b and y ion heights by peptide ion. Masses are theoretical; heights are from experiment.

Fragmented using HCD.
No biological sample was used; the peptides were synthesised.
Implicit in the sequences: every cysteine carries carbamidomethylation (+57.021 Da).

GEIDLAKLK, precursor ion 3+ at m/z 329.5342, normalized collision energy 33
147.113 359 y1
187.071 328 b2
230.168 84 y4 2+
260.197 667 y2
286.710 128 y5 2+
300.155 192 b3
344.224 138 y6 2+
388.292 485 y3
415.182 31 b4
459.329 999 y4
528.266 68 b5
572.413 473 y5
687.440 872 y6

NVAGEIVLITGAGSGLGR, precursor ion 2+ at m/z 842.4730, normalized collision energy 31
175.119 92 y1
214.119 517 b2
232.140 73 y2
285.156 250 b3
342.177 74 b4
345.224 20 y3
402.246 75 y4
471.220 357 b5
489.278 69 y5
546.299 202 y6
584.304 245 b6
617.337 137 y7
674.358 647 y8
683.372 211 b7
775.406 999 y9
796.456 99 b8
888.490 705 y10
909.540 49 b9
1001.574 869 y11
1010.588 13 b10
1100.642 811 y12
1213.726 308 y13
1342.769 99 y14
1399.790 255 y15
1470.828 227 y16

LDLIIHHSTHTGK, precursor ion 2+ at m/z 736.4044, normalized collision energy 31
147.113 56 y1
204.134 168 y2
229.118 220 b2
305.182 371 y3
342.202 999 b3
384.193 30 y7 2+
442.241 135 y4
452.723 220 y8 2+
455.286 395 b4
509.265 193 y9 2+
543.289 101 y5
565.807 127 y10 2+
568.370 86 b5
584.317 48 b10 2+
622.349 406 y11 2+
630.321 336 y6
634.841 55 b11 2+
663.352 105 b12 2+
679.862 108 y12 2+
705.429 210 b6
767.379 599 y7
842.488 112 b7
904.438 734 y8
929.520 70 b8
1017.522 483 y9
1030.568 61 b9
1130.607 104 y10
1167.627 77 b10
1243.691 32 y11
1268.675 15 b11
1358.718 16 y12

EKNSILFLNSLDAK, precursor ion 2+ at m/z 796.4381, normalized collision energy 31
147.113 115 y1
218.150 330 y2
258.145 120 b2
333.177 180 y3
372.188 189 b3
446.261 61 y4
459.220 83 b4
533.293 141 y5
572.304 145 b5
647.336 300 y6
685.388 70 b6
731.917 114 y13 2+
760.420 402 y7
832.456 49 b7
907.488 705 y8
945.540 32 b8
1020.572 999 y9
1059.583 9 b9
1133.656 197 y10
1220.688 251 y11
1259.699 11 b11
1334.731 339 y12
1374.726 50 b12
1445.763 8 b13

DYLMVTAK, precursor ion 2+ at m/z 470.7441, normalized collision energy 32
147.113 128 y1
218.150 190 y2
279.098 480 b2
319.198 470 y3
331.699 9 y6 2+
392.182 83 b3
418.266 304 y4
549.307 750 y5
662.391 999 y6
825.454 15 y7